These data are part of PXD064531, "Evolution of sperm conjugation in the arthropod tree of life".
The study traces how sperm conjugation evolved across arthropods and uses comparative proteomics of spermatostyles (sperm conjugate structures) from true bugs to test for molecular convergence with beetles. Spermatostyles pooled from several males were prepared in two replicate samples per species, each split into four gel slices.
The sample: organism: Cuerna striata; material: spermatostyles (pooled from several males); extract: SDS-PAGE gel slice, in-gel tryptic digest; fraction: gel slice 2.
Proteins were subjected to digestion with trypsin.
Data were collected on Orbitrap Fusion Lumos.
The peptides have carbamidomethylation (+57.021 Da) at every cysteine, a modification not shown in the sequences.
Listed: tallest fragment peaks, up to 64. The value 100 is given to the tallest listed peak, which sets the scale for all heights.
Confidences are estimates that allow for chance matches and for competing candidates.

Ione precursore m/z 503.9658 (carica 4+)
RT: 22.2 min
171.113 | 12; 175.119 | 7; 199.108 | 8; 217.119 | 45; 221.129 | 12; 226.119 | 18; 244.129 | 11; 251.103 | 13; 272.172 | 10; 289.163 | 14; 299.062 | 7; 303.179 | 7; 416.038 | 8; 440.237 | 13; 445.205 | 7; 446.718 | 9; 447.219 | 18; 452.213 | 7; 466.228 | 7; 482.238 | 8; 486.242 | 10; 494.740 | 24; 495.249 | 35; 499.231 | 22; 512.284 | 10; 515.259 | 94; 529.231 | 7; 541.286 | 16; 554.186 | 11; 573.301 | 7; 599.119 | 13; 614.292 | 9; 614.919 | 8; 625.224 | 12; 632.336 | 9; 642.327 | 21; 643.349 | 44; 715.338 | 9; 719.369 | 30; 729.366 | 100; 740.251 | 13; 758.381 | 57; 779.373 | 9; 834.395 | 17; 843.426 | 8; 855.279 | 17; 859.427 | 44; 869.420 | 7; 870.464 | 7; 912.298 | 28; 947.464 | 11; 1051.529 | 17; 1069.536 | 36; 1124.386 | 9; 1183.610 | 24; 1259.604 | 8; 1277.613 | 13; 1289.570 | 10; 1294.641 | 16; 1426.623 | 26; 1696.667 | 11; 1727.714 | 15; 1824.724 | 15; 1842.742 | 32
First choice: unassigned
Measured neutral mass: 2011.834 Da